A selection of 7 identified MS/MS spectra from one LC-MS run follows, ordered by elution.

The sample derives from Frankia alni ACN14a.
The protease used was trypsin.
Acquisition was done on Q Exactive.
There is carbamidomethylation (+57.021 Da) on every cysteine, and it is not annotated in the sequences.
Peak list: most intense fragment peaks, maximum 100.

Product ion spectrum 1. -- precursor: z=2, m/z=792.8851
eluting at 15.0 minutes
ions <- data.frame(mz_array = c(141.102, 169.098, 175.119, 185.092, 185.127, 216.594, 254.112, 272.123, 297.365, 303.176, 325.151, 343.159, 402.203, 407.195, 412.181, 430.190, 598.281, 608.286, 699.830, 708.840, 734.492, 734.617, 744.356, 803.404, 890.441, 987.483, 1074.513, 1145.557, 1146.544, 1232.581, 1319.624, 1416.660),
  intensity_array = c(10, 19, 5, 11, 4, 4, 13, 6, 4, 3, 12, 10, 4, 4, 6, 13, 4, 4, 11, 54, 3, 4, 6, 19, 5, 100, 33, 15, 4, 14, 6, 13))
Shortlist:
1. PAPSSASPSPSSSGAAAR	0.99
Monoisotopic mass: 1583.7540 Da
Residues whose order the peaks leave open: P10-A17
Explained peaks: 141.102 -> a2, 169.098 -> b2, 175.119 -> y1, 185.092 -> int(PS), 254.112 -> int(PSS-H2O), 272.123 -> int(PSS), 343.159 -> int(APSS), 402.203 -> y9^2, 430.190 -> int(PSSAS), 598.281 -> b7, 608.286 -> y14-NH3^2, 699.830 -> y16-H2O^2, 708.840 -> y16^2, 744.356 -> y17^2, 803.404 -> y9, 890.441 -> y10, 987.483 -> y11, 1074.513 -> y12, 1145.557 -> y13, 1232.581 -> y14, 1319.624 -> y15, 1416.660 -> y16

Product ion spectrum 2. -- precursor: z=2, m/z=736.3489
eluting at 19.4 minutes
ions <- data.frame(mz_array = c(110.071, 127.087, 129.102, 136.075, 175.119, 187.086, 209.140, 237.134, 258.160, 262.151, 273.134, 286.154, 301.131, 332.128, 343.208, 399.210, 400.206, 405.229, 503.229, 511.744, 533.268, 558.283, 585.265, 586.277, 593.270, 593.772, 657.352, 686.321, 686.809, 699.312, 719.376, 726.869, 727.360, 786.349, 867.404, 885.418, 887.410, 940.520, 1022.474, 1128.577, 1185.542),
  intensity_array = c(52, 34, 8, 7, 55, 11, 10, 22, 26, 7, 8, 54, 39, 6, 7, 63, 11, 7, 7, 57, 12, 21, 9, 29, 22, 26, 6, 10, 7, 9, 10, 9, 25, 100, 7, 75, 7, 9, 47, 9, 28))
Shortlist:
1. VWYHVSNADHSR at M+1	0.99
Monoisotopic mass: 1469.6800 Da
Residues whose order the peaks leave open: A8-D9
Explained peaks: 110.071 -> immonium H, 136.075 -> immonium Y, 175.119 -> y1, 209.140 -> int(HV-CO), 237.134 -> int(HV), 258.160 -> a2, 262.151 -> y2, 273.134 -> int(YH-CO), 286.154 -> b2, 301.131 -> int(YH), 399.210 -> y3, 503.229 -> y9-NH3^2, 511.744 -> y9^2, 558.283 -> a4, 585.265 -> y5, 586.277 -> b4, 593.270 -> y10^2, 593.772 -> y10^2 iso1, 686.321 -> y11^2, 699.312 -> y6, 786.349 -> y7, 867.404 -> y8-H2O, 885.418 -> y8, 1022.474 -> y9, 1185.542 -> y10

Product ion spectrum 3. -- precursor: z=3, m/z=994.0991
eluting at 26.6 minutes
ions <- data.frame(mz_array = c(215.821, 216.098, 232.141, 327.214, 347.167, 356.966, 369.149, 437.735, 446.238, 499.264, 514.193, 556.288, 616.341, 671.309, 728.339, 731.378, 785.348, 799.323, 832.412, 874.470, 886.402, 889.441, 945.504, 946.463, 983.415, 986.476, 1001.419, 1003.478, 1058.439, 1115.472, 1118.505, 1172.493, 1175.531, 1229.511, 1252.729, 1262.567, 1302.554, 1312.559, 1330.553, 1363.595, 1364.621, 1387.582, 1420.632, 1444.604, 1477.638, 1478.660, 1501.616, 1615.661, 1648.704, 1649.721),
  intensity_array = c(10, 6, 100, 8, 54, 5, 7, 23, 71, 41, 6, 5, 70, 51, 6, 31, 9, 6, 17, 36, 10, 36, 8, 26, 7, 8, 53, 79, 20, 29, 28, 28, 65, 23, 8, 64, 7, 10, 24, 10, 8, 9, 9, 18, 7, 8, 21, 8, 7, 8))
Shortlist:
1. RGIGDGDGGTDGGGGTGGGGGTSGDGGGTDGIVDGR at M+2	0.99
Monoisotopic mass: 2977.2630 Da
Residues whose order the peaks leave open: R1-I3, G4-D5, G31-I32, G35-R36
Explained peaks: 216.098 -> int(GGT), 232.141 -> y2, 327.214 -> b3, 347.167 -> y3, 446.238 -> y4, 499.264 -> b5, 556.288 -> b6, 616.341 -> y6, 671.309 -> b7, 728.339 -> b8, 731.378 -> y7, 785.348 -> b9, 799.323 -> b21-H2O^2, 832.412 -> y8, 886.402 -> b10, 889.441 -> y9, 946.463 -> y10, 983.415 -> b11-H2O, 1001.419 -> b11, 1003.478 -> y11, 1058.439 -> b12, 1115.472 -> b13, 1118.505 -> y12, 1172.493 -> b14, 1175.531 -> y13, 1229.511 -> b15, 1262.567 -> y14, 1312.559 -> b16-H2O, 1330.553 -> b16, 1363.595 -> y15, 1387.582 -> b17, 1420.632 -> y16, 1444.604 -> b18, 1477.638 -> y17, 1501.616 -> b19, 1615.661 -> b21, 1648.704 -> y20, 1649.721 -> y20 iso1

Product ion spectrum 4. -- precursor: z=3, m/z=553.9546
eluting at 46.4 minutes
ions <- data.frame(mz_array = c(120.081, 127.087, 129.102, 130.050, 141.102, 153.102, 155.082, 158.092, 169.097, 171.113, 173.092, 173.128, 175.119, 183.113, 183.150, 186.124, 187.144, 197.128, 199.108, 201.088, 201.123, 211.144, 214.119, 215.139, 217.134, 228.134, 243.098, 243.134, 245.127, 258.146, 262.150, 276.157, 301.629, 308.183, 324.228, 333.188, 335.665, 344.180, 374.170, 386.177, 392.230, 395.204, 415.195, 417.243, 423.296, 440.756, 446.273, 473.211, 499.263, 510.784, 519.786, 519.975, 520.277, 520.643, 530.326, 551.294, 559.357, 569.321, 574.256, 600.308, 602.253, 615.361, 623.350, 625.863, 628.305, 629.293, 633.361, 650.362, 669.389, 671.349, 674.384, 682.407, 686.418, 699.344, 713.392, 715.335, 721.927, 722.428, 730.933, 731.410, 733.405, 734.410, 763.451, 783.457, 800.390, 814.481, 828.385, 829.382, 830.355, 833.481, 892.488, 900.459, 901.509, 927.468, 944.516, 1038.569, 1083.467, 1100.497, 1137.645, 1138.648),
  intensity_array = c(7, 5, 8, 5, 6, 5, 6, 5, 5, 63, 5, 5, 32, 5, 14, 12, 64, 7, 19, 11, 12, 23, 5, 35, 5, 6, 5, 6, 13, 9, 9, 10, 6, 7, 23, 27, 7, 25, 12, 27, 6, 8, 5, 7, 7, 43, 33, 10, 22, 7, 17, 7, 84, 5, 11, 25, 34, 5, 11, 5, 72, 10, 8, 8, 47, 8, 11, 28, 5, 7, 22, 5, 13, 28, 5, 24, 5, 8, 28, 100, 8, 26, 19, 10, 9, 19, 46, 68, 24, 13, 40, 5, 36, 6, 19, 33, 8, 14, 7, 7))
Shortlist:
1. SRDNEINVGDLLASR at M+1	0.99
Monoisotopic mass: 1657.8384 Da
Residues whose order the peaks leave open: S1-N4
Explained peaks: 158.092 -> y1-NH3, 175.119 -> y1, 245.127 -> y2-NH3, 262.150 -> y2, 301.629 -> b5^2, 333.188 -> y3, 386.177 -> int(RDN), 415.195 -> b7^2, 446.273 -> y4, 473.211 -> b4, 559.357 -> y5, 574.256 -> a5, 602.253 -> b5, 674.384 -> y6, 713.392 -> y7-H2O, 715.335 -> b6, 731.410 -> y7, 829.382 -> b7, 944.516 -> y9, 1083.467 -> b10-NH3, 1100.497 -> b10

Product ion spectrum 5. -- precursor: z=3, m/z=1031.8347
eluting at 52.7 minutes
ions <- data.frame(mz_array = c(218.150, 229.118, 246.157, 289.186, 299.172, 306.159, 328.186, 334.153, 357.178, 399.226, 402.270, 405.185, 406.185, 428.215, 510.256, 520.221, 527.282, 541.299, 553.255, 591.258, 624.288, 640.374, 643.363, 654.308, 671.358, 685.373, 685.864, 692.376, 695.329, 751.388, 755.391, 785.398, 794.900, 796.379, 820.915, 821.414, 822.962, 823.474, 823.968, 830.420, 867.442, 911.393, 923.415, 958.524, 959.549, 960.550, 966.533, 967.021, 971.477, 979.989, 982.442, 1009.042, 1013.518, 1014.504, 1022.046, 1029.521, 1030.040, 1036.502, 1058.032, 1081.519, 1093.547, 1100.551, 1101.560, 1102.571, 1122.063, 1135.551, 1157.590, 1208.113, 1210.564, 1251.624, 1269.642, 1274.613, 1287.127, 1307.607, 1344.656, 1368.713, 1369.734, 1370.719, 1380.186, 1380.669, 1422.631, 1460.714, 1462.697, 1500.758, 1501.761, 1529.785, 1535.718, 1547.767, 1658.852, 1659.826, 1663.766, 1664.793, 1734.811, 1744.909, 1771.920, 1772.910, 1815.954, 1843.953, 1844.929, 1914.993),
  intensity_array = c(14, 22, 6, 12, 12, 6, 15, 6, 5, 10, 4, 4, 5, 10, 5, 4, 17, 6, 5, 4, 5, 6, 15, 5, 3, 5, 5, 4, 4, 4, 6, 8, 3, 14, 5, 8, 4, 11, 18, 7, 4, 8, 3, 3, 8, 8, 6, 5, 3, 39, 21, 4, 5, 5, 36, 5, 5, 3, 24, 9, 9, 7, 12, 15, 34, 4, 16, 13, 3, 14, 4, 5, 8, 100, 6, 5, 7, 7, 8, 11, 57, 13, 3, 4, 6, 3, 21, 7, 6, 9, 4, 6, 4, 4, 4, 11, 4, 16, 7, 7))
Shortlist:
1. WFADASTAGAGVPEANAAVFATASADGRPSAR at M+1	0.90
Monoisotopic mass: 3091.4748 Da
Residues whose order the peaks leave open: W1-F2, P13-D26, G27-P29, A31-R32
Explained peaks: 246.157 -> y2, 306.159 -> a2, 334.153 -> b2, 520.221 -> b4, 591.258 -> b5, 643.363 -> y6, 971.477 -> y20-NH3^2, 979.989 -> y20^2, 1029.521 -> y21^2, 1058.032 -> y22^2, 1093.547 -> y23^2, 1122.063 -> y24^2, 1157.590 -> y25^2, 1208.113 -> y26^2, 1251.624 -> y27^2, 1287.127 -> y28^2, 1344.656 -> y29^2, 1380.186 -> y30^2, 1380.669 -> b29^2, 1529.785 -> y16-H2O

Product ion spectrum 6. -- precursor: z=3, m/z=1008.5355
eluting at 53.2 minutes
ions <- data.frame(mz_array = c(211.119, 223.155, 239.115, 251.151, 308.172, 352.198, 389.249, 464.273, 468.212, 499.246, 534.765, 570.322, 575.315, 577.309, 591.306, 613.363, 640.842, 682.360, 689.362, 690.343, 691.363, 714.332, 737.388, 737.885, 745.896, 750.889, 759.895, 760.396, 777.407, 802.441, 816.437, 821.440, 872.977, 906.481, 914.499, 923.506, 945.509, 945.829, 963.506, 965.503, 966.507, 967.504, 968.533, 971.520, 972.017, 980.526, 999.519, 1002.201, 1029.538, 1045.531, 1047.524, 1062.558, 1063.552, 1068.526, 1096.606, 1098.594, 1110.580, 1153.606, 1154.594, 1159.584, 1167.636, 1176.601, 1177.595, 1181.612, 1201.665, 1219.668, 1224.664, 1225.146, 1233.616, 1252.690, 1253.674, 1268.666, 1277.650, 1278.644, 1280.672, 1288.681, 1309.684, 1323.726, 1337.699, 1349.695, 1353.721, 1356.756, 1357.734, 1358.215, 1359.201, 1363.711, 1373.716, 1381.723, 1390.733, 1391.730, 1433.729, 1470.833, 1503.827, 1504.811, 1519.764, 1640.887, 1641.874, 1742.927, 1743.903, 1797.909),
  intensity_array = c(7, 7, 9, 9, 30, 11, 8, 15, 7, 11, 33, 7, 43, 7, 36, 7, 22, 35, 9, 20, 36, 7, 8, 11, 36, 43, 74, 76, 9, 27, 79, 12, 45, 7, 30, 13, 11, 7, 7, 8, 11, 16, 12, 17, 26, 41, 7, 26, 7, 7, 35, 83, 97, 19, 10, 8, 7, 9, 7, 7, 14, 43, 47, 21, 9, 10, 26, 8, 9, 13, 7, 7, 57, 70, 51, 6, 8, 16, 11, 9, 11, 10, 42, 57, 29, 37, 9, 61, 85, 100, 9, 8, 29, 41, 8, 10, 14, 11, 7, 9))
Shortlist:
1. RLGHPSEYGALVTHILTNPYLNGETIR at M+2	0.98
Monoisotopic mass: 3020.5832 Da
Residues whose order the peaks leave open: R1-H4, P5-E7, Y8-G9, G23-E24, T25-R27
Explained peaks: 211.119 -> int(TH-CO), 223.155 -> int(HI-CO), 239.115 -> int(TH), 251.151 -> int(HI), 308.172 -> int(LGH), 352.198 -> int(THI), 389.249 -> y3, 464.273 -> b4, 499.246 -> b9^2, 534.765 -> b10^2, 575.315 -> y5, 591.306 -> b11^2, 640.842 -> b12^2, 682.360 -> b13-H2O^2, 689.362 -> y6, 691.363 -> b13^2, 750.889 -> b14-H2O^2, 759.895 -> b14^2, 760.396 -> b14^2 iso1, 777.407 -> b7, 802.441 -> y7, 816.437 -> b15^2, 872.977 -> b16^2, 914.499 -> b17-H2O^2, 923.506 -> b17^2, 965.503 -> y8, 966.507 -> y8 iso1, 967.504 -> y8 iso2, 968.533 -> y17-H2O^2, 971.520 -> b18-H2O^2, 972.017 -> b18-NH3^2, 980.526 -> b18^2, 1002.201 -> precursor-NH3^3, 1045.531 -> y9-NH3, 1062.558 -> y9, 1063.552 -> y9 iso1, 1068.526 -> b10, 1110.580 -> b20^2, 1153.606 -> a11, 1159.584 -> y10-NH3, 1176.601 -> y10, 1177.595 -> y10 iso1, 1181.612 -> b11, 1277.650 -> y11, 1278.644 -> y11 iso1, 1280.672 -> b12, 1353.721 -> a13, 1359.201 -> b25-NH3^2, 1363.711 -> b13-H2O, 1373.716 -> y12-NH3, 1381.723 -> b13, 1390.733 -> y12, 1391.730 -> y12 iso1, 1503.827 -> y13, 1640.887 -> y14

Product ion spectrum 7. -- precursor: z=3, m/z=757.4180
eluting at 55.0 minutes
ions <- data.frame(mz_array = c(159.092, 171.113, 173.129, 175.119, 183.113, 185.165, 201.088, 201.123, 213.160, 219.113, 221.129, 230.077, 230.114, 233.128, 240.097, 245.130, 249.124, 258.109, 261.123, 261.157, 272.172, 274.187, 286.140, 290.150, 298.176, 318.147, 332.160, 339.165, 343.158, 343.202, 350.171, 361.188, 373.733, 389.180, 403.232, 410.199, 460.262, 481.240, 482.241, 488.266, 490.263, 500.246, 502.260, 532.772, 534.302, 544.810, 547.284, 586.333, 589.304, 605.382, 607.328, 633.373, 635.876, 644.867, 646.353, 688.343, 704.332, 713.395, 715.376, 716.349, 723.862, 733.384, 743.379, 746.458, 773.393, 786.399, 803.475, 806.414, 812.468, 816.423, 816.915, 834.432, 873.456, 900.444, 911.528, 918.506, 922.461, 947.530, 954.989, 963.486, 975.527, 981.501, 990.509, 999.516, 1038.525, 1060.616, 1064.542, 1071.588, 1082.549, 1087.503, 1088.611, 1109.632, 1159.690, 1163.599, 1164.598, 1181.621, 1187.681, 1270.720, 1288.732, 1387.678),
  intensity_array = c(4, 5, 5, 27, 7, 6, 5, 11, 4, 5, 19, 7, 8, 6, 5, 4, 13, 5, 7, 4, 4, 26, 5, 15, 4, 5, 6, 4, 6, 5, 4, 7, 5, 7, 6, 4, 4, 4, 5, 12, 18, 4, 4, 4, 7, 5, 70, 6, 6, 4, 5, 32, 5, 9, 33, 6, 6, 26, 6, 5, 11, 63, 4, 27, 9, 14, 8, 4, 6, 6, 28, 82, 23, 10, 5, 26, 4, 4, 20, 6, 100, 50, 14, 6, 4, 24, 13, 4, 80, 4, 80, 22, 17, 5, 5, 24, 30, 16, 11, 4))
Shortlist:
1. RLTYVLGDGLVTFTSVGSEVR at M+1	0.90
Monoisotopic mass: 2268.2114 Da
Residues whose order the peaks leave open: R1-Y4
Explained peaks: 171.113 -> int(LG), 173.129 -> int(VT-CO), 175.119 -> y1, 183.113 -> int(VT-H2O), 185.165 -> int(VL-CO), 201.123 -> int(VT), 213.160 -> int(VL), 221.129 -> int(TF-CO), 230.077 -> int(GDG), 249.124 -> int(TF), 274.187 -> y2, 286.140 -> int(LGD), 332.160 -> int(TFT-H2O), 350.171 -> int(TFT), 373.733 -> b6^2, 403.232 -> y3, 488.266 -> b9^2, 490.263 -> y4, 532.772 -> y10-H2O^2, 534.302 -> b4, 544.810 -> b10^2, 547.284 -> y5, 605.382 -> a5, 633.373 -> b5, 644.867 -> b12^2, 646.353 -> y6, 715.376 -> y7-H2O, 733.384 -> y7, 746.458 -> b6, 803.475 -> b7, 816.423 -> y8-H2O, 834.432 -> y8, 918.506 -> b8, 947.530 -> a9, 963.486 -> y9-H2O, 975.527 -> b9, 981.501 -> y9, 1060.616 -> a10, 1064.542 -> y10-H2O, 1071.588 -> b10-NH3, 1082.549 -> y10, 1088.611 -> b10, 1159.690 -> a11, 1163.599 -> y11-H2O, 1164.598 -> y11-NH3, 1181.621 -> y11, 1187.681 -> b11, 1270.720 -> b12-H2O, 1288.732 -> b12